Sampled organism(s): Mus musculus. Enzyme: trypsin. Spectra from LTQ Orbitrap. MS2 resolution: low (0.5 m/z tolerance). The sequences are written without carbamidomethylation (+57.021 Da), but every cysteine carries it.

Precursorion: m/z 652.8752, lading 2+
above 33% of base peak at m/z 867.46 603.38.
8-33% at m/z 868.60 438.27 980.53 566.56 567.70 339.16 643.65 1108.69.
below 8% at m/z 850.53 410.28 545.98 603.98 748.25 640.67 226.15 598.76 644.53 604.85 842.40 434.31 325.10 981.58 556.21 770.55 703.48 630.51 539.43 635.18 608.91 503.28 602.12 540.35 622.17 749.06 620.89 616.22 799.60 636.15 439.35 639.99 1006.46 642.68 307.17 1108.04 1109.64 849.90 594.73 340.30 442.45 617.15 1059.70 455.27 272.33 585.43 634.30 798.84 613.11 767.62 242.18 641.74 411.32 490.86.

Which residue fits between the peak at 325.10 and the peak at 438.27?
Spacing 113.17 -> leucine or isoleucine (L/I), residue mass 113.08.

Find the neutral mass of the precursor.
By the relation M = (m/z − 1.00728) × 2, M is 1303.736 Da.

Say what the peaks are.
556.21 [y(4)]; 770.55 [y(6) +IT]; 867.46 [y(7) +P]; 434.31 [y(7)^2]; 980.53 [y(8) +L]; 1108.69 [y(9) +Q]; 603.38 [y(10)^2 +P]; 325.10 [b(3) +VPQ]; 438.27 [b(4) +L]; 850.53 [y(7)-NH3]; 630.51 [b(6)-H2O]; 410.28 [a(4)]; 643.65 [p-H2O^2]; 439.35 [b(4) iso1]; 868.60 [y(7) iso1]; 981.58 [y(8) iso1]; 1109.64 [y(9) iso1]

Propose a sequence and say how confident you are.
- VPQLPITNFNR(+6), probability 0.99

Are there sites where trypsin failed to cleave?
Count: 0.

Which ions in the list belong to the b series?
b3 and b4.

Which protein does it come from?
Filamin-C (Flnc, Q8VHX6), residues 174 to 184.